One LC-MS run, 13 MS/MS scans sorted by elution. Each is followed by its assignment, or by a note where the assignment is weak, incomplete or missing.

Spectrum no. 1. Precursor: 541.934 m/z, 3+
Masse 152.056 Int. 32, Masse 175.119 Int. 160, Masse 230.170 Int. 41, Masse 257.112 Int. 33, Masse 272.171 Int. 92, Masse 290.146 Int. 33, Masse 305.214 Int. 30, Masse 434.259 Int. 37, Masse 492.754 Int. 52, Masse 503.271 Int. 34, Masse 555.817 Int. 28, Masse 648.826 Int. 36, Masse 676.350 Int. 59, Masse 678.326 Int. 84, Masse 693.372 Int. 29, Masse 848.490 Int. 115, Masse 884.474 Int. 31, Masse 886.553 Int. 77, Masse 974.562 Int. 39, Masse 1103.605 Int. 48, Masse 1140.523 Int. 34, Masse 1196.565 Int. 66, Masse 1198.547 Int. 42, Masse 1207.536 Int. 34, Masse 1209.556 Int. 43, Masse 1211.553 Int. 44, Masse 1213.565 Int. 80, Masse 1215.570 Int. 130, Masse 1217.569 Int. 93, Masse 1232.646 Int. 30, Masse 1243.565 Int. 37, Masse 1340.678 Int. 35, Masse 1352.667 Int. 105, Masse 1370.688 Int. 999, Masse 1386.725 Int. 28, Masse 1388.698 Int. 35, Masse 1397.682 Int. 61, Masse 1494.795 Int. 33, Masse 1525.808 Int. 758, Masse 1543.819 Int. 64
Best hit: [TMTpro]-EEDK[TMTpro]GS[Phospho]DR (confidence 90%)
Calculated monoisotopic mass: 1622.7798 Da
Neutral mass: 1622.780 Da
Order not shown by the fragments: E2-D3, G5-S6
Fragment ions: 175.119 y1 | 290.146 y2 | 434.259 b1 | 678.326 b3 | 555.817 b4^2+ | 848.490 y5-H3PO4 | 676.350 b7-H3PO4^2+ | 305.214 intact tag

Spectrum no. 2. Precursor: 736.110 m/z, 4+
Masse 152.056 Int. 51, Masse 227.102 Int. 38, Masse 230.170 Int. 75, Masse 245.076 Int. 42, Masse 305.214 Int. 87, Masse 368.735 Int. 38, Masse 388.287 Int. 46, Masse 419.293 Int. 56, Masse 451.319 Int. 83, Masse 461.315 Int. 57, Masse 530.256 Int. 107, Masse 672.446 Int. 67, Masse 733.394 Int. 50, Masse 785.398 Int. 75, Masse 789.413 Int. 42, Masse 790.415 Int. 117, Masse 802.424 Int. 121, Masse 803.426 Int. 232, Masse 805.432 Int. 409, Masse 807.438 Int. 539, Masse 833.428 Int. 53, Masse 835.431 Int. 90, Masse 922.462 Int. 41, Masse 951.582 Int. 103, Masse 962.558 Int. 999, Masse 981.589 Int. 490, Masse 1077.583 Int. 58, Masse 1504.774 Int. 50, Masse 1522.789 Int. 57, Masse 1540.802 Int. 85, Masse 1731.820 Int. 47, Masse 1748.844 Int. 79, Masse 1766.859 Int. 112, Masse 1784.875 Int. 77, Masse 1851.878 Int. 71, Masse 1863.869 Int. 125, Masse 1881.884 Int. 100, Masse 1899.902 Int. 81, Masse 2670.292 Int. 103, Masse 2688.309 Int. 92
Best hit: [TMTpro]-RPRPST[Phospho]PAEEDEDDPEREK[TMTpro] (confidence 70%); [TMTpro]-RPRPS[Phospho]TPAEEDEDDPEREK[TMTpro] (confidence 20%)
Same sequence; the site is what is uncertain.
Neutral mass: 2940.411 Da
Fragment ions (first sequence): 451.319 y1 | 368.735 y3^2+ | 962.558 y5 | 1077.583 y6 | 461.315 b1 | 981.589 b6-H3PO4 | 1522.789 b11-H3PO4 | 1766.859 b13-H3PO4 | 1881.884 b14-H3PO4 | 305.214 intact tag

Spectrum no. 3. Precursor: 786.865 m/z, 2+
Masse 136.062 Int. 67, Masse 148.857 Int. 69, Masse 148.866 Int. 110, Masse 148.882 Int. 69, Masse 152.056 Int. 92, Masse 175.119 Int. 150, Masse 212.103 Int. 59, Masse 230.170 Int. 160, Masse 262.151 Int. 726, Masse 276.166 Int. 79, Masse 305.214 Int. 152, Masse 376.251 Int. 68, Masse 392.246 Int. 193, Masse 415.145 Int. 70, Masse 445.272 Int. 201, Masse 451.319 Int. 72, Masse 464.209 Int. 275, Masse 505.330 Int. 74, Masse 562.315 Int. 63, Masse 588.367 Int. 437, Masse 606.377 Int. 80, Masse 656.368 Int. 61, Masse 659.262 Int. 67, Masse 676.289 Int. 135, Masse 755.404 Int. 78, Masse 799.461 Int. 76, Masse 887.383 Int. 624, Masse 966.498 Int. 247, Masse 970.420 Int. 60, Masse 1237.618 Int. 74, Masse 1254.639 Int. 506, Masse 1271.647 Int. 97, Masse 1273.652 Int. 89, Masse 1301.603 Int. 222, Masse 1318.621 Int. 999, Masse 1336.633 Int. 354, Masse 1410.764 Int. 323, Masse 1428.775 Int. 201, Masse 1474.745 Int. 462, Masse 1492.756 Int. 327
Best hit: [TMTpro]-SLT[Phospho]PNPDSDSR (confidence 99%)
Calculated monoisotopic mass: 1571.7153 Da
Neutral mass: 1571.715 Da
Order not shown by the fragments: P4-N5, P6-D7, S8-D9
Fragment ions: 175.119 y1 | 262.151 y2 | 464.209 y4 | 676.289 y6 | 887.383 y8 | 392.246 b1 | 505.330 b2 | 659.262 y6-NH3 | 970.420 y9-H3PO4 | 588.367 b3-H3PO4 | 799.461 b5-H3PO4 | 415.145 internal PDSD | 305.214 intact tag

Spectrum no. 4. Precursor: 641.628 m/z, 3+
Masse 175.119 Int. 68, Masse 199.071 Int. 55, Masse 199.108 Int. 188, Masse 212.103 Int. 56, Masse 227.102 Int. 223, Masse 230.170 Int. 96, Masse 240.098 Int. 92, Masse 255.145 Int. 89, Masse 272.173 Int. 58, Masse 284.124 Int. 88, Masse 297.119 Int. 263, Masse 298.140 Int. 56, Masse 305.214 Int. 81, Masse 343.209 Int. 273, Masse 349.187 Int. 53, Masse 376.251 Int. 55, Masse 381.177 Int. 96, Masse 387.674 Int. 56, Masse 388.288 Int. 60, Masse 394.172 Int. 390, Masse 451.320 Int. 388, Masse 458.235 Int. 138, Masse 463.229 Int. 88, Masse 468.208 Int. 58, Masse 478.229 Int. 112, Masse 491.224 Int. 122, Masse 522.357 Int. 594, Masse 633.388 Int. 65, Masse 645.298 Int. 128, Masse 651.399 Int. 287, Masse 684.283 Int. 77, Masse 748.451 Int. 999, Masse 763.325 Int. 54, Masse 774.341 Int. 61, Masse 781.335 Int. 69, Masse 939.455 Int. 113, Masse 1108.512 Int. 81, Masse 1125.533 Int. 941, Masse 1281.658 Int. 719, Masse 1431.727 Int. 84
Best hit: [Acetyl]-S[Phospho]QGPPPGESSEPEAK[TMTpro] (confidence 99%)
Calculated monoisotopic mass: 1921.8631 Da
Neutral mass: 1921.862 Da
Order not shown by the fragments: S1-P4, P5-E11
Fragment ions: 451.320 y1 | 522.357 y2 | 651.399 y3 | 748.451 y4 | 1431.727 y11 | 633.388 y3-H2O | 240.098 b2-H3PO4 | 297.119 b3-H3PO4 | 394.172 b4-H3PO4 | 491.224 b5-H3PO4 | 645.298 b7-H3PO4 | 774.341 b8-H3PO4 | 199.108 internal EP-CO | 227.102 internal EP | 284.124 internal PGE | 298.140 internal PEA | 349.187 internal GPPP | 381.177 internal PPGE | 468.208 internal PPGES | 478.229 internal PPPGE | 305.214 intact tag

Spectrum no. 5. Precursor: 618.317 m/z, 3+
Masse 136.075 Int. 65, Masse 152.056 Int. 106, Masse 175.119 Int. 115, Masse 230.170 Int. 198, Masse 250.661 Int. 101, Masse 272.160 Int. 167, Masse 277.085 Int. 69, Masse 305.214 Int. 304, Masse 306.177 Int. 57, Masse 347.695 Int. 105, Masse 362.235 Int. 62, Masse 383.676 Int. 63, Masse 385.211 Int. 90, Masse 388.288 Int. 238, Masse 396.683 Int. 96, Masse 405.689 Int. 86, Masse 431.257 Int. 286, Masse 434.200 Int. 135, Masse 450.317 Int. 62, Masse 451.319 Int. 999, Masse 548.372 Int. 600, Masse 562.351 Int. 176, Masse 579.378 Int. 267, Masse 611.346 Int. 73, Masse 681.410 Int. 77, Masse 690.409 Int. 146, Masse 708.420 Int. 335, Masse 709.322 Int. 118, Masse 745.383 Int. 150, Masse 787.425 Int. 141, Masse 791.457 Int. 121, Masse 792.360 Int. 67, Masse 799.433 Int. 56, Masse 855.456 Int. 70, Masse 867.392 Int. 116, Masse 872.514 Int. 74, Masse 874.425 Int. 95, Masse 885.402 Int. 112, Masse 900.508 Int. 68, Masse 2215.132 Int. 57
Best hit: [TMTpro]-GS[Phospho]PTTGLM[Oxidation]EQK[TMTpro] (confidence 99%)
Calculated monoisotopic mass: 1851.9299 Da
Neutral mass: 1851.929 Da
Order not shown by the fragments: S2-G6
Fragment ions: 451.319 y1 | 579.378 y2 | 708.420 y3 | 855.456 y4 | 362.235 b1 | 885.402 b6 | 562.351 y2-NH3 | 690.409 y3-H2O | 791.457 y4-CH4SO | 431.257 b2-H3PO4 | 709.322 b4-H2O | 787.425 b6-H3PO4 | 867.392 b6-H2O | 900.508 b7-H3PO4 | 272.160 internal TGL | 277.085 internal M[Oxidation]E | 305.214 intact tag

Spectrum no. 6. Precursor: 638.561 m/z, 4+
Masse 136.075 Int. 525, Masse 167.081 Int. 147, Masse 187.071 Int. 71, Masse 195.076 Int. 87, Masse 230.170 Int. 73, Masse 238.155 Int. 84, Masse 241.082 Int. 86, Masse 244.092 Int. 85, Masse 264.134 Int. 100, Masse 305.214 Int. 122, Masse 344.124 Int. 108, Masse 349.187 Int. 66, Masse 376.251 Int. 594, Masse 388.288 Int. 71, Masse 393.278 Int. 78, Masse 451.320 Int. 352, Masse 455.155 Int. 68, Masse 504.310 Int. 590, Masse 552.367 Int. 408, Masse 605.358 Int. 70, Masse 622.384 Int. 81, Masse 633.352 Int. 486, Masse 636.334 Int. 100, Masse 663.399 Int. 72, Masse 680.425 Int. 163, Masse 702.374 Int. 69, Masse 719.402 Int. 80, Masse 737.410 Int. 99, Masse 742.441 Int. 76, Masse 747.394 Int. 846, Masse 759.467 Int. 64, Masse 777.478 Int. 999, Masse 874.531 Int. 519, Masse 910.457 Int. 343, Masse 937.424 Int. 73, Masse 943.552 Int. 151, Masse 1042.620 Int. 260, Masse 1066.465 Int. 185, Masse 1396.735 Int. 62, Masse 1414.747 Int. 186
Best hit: [TMTpro]-AQENYEGGEEVS[Phospho]PPQTK[TMTpro] (confidence 99%)
Calculated monoisotopic mass: 2550.2136 Da
Neutral mass: 2550.215 Da
Order not shown by the fragments: E6-S12
Fragment ions: 451.320 y1 | 552.367 y2 | 680.425 y3 | 777.478 y4 | 874.531 y5 | 376.251 b1 | 504.310 b2 | 633.352 b3 | 747.394 b4 | 910.457 b5 | 663.399 y3-NH3 | 759.467 y4-H2O | 943.552 y6-H3PO4 | 1042.620 y7-H3PO4 | 1414.747 y11-H3PO4 | 605.358 a3 | 719.402 a4 | 187.071 internal EG | 244.092 internal EN | 136.075 immonium Y | 305.214 intact tag
Likely co-fragmented peptide: [TMTpro]-EAMEDGEIDGNK[TMTpro], 3+, precursor 639.32. Ions: 622.384 y3 | 636.334 b3 | 737.410 y4 | 937.424 b6 | 1066.465 b7

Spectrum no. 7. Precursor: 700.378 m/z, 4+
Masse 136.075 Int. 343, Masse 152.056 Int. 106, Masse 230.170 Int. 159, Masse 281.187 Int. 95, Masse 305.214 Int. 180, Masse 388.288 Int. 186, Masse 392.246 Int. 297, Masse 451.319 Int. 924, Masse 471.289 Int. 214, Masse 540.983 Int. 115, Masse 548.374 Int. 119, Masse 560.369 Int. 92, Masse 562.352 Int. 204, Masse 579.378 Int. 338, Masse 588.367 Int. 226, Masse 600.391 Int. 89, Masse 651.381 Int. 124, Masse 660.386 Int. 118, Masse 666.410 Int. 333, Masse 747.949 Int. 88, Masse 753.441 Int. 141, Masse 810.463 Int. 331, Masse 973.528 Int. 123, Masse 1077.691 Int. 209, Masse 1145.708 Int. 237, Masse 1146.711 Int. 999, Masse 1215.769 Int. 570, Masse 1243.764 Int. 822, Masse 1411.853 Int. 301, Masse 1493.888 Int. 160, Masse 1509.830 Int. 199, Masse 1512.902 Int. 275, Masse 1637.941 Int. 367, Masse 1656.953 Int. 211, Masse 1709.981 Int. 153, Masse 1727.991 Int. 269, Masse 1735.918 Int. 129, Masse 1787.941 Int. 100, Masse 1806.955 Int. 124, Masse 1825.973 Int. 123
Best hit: [TMTpro]-SPVGK[TMTpro]S[Phospho]PPATGSAYGSSQK[TMTpro] (confidence 95%)
Calculated monoisotopic mass: 2797.4833 Da
Neutral mass: 2797.483 Da
Order not shown by the fragments: P2-V3, G4-K5, S6-A9, T10-A13
Fragment ions: 451.319 y1 | 579.378 y2 | 666.410 y3 | 753.441 y4 | 810.463 y5 | 973.528 y6 | 392.246 b1 | 588.367 b3 | 1077.691 b5 | 1509.830 b9 | 1825.973 b13 | 562.352 y2-NH3 | 471.289 b2-H2O | 1146.711 b6-H3PO4 | 1243.764 b7-H3PO4 | 1411.853 b9-H3PO4 | 1512.902 b10-H3PO4 | 1656.953 b12-H3PO4 | 1727.991 b13-H3PO4 | 560.369 a3 | 136.075 immonium Y | 305.214 intact tag

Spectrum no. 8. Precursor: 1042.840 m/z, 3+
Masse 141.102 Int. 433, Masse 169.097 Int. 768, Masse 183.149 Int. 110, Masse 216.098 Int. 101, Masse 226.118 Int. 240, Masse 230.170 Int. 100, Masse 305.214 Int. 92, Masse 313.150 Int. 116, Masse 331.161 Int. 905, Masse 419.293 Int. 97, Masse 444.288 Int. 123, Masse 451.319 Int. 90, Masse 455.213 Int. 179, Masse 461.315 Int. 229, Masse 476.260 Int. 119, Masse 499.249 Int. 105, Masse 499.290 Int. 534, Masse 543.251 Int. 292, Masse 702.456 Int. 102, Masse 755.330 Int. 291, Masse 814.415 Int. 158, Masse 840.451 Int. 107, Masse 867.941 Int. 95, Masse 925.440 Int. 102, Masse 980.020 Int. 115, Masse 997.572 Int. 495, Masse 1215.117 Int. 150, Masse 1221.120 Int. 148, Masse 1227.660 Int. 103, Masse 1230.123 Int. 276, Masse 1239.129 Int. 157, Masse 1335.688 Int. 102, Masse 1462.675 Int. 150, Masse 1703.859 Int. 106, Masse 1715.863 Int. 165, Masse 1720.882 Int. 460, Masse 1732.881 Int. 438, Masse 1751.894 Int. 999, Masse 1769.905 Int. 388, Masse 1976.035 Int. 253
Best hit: [TMTpro]-RPTAPST[Phospho]PDSSRPDPGVPLEDAPAPAGS (confidence 60%); [TMTpro]-RPTAPS[Phospho]TPDSSRPDPGVPLEDAPAPAGS (confidence 10%); [TMTpro]-RPT[Phospho]APSTPDSSRPDPGVPLEDAPAPAGS (confidence 5%); [TMTpro]-RPTAPSTPDS[Phospho]SRPDPGVPLEDAPAPAGS (confidence 5%)
Same sequence; the site is what is uncertain.
Neutral mass: 3125.498 Da
Fragment ions (first sequence): 331.161 y4 | 499.249 y6 | 461.315 b1 | 925.440 b14^2+ | 216.098 y3-H2O | 313.150 y4-H2O | 997.572 b7-H3PO4 | 499.290 b7-H3PO4^2+ | 1751.894 b14-H3PO4 | 1230.123 b21-H3PO4^2+ | 141.102 internal AP-CO | 169.097 internal AP | 226.118 internal PAG | 455.213 internal PLED | 543.251 internal PDSSR | 305.214 intact tag

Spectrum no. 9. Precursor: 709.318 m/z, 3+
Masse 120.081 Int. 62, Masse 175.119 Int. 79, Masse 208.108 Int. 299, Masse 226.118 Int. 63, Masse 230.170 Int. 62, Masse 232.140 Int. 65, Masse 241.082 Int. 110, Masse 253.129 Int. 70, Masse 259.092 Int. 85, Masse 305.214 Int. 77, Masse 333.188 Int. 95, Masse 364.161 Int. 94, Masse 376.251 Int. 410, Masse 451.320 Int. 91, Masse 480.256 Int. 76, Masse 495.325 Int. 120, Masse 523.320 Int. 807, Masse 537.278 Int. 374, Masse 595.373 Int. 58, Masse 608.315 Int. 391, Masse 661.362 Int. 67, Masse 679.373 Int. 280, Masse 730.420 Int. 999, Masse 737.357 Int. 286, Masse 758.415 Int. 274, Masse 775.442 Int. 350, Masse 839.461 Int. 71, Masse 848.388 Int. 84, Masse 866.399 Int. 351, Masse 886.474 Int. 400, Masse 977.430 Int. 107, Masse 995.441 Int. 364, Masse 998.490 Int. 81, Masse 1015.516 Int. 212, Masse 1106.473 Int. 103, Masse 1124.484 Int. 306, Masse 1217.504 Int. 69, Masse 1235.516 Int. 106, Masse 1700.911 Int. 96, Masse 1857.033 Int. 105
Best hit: [TMTpro]-AFSS[Phospho]PQEEEEAGFTGR (confidence 80%); [TMTpro]-AFS[Phospho]SPQEEEEAGFTGR (confidence 20%)
Same sequence; the site is what is uncertain.
Neutral mass: 2124.932 Da
Fragment ions (first sequence): 175.119 y1 | 232.140 y2 | 333.188 y3 | 480.256 y4 | 537.278 y5 | 608.315 y6 | 737.357 y7 | 866.399 y8 | 995.441 y9 | 1124.484 y10 | 376.251 b1 | 523.320 b2 | 848.388 y8-H2O | 977.430 y9-H2O | 1106.473 y10-H2O | 1235.516 y11-NH3 | 679.373 b4-H3PO4 | 495.325 a2 | 226.118 internal PQ | 241.082 internal EE-H2O | 259.092 internal EE | 120.081 immonium F | 305.214 intact tag

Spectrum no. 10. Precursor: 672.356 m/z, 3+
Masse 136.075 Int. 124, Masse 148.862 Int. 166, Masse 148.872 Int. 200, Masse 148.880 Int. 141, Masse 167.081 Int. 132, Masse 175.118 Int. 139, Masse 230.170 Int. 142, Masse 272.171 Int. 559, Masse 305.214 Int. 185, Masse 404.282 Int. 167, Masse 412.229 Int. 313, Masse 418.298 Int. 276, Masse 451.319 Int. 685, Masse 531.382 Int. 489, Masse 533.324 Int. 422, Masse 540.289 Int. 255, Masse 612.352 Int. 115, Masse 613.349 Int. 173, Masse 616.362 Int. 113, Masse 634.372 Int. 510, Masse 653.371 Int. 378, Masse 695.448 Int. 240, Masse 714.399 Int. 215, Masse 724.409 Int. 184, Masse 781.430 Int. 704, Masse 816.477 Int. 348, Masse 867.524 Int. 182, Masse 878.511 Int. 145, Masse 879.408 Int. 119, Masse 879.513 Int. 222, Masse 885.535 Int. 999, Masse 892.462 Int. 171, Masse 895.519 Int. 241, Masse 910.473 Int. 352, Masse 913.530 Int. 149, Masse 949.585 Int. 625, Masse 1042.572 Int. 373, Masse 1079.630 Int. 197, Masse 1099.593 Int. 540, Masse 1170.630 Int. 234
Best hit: [TMTpro]-IIYGGSVTGAT[Phospho]C[Carbamidomethyl]K[TMTpro] (confidence 80%); [TMTpro]-IIYGGSVT[Phospho]GATC[Carbamidomethyl]K[TMTpro] (confidence 10%)
Same sequence; the site is what is uncertain.
Neutral mass: 2014.046 Da
Fragment ions (first sequence): 451.319 y1 | 418.298 b1 | 531.382 b2 | 895.519 b6 | 867.524 a6 | 136.075 immonium Y | 305.214 intact tag

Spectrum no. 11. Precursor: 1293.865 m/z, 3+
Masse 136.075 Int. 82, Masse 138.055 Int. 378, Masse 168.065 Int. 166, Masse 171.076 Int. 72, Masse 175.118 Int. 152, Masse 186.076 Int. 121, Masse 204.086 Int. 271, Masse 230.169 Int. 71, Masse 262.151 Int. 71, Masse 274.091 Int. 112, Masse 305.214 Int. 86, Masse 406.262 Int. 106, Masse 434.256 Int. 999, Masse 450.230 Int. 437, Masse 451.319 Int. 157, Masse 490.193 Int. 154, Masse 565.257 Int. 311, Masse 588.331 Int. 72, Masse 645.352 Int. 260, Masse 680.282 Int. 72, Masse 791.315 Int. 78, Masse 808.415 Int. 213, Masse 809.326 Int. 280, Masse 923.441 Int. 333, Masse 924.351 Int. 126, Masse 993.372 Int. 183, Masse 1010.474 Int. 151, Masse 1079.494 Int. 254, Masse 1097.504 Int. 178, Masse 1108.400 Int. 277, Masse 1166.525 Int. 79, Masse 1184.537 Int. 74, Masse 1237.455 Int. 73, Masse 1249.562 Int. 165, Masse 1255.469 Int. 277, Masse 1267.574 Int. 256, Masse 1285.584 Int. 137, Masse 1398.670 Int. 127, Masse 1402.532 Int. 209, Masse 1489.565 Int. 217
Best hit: [TMTpro]-EPGGYDSSSTLM[Oxidation]SSELETTSFFDS[Phospho]DEDDSTSR (confidence 99%)
Calculated monoisotopic mass: 3878.5686 Da
Neutral mass: 3878.573 Da
Order not shown by the fragments: P2-G3, M12-S24, S29-T30
Fragment ions: 175.118 y1 | 262.151 y2 | 450.230 y4 | 565.257 y5 | 680.282 y6 | 809.326 y7 | 924.351 y8 | 434.256 b1 | 588.331 b3 | 645.352 b4 | 808.415 b5 | 923.441 b6 | 1010.474 b7 | 1097.504 b8 | 1184.537 b9 | 1285.584 b10 | 1398.670 b11 | 791.315 y7-H2O | 993.372 y9-H3PO4 | 1108.400 y10-H3PO4 | 1255.469 y11-H3PO4 | 1402.532 y12-H3PO4 | 1489.565 y13-H3PO4 | 1079.494 b8-H2O | 1166.525 b9-H2O | 1267.574 b10-H2O | 406.262 a1 | 490.193 internal PGGYD | 136.075 immonium Y | 305.214 intact tag

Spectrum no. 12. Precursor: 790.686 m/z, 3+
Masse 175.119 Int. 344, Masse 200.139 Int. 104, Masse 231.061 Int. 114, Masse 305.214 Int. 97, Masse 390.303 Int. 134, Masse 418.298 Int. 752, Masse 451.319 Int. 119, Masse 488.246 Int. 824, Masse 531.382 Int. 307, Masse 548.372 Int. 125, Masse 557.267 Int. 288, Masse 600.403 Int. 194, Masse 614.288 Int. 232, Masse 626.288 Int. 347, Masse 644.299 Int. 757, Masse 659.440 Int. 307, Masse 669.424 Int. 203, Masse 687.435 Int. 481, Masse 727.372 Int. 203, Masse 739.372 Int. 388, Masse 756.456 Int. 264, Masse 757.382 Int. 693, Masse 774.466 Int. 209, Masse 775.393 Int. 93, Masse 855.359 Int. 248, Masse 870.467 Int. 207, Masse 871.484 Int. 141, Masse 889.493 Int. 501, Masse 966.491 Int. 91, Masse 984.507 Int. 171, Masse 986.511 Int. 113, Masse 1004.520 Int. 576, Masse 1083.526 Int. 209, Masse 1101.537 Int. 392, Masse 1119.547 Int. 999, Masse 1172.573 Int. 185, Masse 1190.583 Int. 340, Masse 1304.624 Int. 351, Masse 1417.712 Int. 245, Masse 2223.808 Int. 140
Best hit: [TMTpro]-LLS[Phospho]SSDDDANILSS[Phospho]PTDR (confidence 60%); [TMTpro]-LLSS[Phospho]SDDDANILSS[Phospho]PTDR (confidence 20%); [TMTpro]-LLSSS[Phospho]DDDANILSS[Phospho]PTDR (confidence 15%)
Same sequence; the site is what is uncertain.
Neutral mass: 2369.036 Da
Fragment ions (first sequence): 175.119 y1 | 488.246 y4 | 855.359 y7 | 418.298 b1 | 531.382 b2 | 557.267 y5-H3PO4 | 644.299 y6-H3PO4 | 757.382 y7-H3PO4 | 870.467 y8-H3PO4 | 984.507 y9-H3PO4 | 600.403 b3-H3PO4 | 687.435 b4-H3PO4 | 774.466 b5-H3PO4 | 889.493 b6-H3PO4 | 1004.520 b7-H3PO4 | 1119.547 b8-H3PO4 | 1190.583 b9-H3PO4 | 1304.624 b10-H3PO4 | 1417.712 b11-H3PO4 | 390.303 a1 | 231.061 internal DD | 305.214 intact tag

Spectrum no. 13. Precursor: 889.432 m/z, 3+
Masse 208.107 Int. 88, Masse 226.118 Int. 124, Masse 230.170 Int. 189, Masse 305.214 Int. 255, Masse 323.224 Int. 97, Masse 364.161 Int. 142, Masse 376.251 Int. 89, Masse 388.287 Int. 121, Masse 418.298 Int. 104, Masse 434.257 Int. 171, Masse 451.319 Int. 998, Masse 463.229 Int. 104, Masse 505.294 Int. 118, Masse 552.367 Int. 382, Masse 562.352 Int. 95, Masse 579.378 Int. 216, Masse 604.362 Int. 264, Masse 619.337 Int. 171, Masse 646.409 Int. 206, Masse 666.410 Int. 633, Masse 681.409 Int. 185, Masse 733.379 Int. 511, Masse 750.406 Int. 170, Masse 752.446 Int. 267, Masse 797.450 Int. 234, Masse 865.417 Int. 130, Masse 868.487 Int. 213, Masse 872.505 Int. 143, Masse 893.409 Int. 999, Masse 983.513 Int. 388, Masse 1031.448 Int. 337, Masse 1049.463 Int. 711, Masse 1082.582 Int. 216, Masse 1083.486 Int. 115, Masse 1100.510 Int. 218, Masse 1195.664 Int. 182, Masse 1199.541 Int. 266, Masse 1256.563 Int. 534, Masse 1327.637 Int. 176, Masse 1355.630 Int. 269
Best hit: [TMTpro]-EANNC[Carbamidomethyl]SS[Phospho]PAGVLVDAMSQK[TMTpro] (confidence 85%); [TMTpro]-EANNC[Carbamidomethyl]S[Phospho]SPAGVLVDAMSQK[TMTpro] (confidence 15%)
Same sequence; the site is what is uncertain.
Calculated monoisotopic mass: 2665.2738 Da
Neutral mass: 2665.274 Da
Order not shown by the fragments: S6-V11
Fragment ions (first sequence): 451.319 y1 | 579.378 y2 | 666.410 y3 | 797.450 y4 | 868.487 y5 | 983.513 y6 | 1082.582 y7 | 1195.664 y8 | 434.257 b1 | 505.294 b2 | 619.337 b3 | 733.379 b4 | 893.409 b5 | 562.352 y2-NH3 | 1049.463 b7-H3PO4 | 865.417 a5 | 226.118 internal PAG | 305.214 intact tag

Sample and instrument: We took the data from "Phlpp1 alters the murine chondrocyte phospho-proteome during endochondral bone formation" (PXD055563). Source species: Mus musculus. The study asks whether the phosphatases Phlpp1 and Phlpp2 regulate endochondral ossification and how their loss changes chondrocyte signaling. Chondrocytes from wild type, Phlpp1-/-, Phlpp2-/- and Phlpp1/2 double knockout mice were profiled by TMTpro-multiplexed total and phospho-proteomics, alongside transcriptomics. Sample conditions: material: chondrocytes; extract: phosphopeptide enriched (Fe-NTA); fraction: 08. Cleavage enzyme: trypsin. Spectrometer: Orbitrap Fusion Lumos.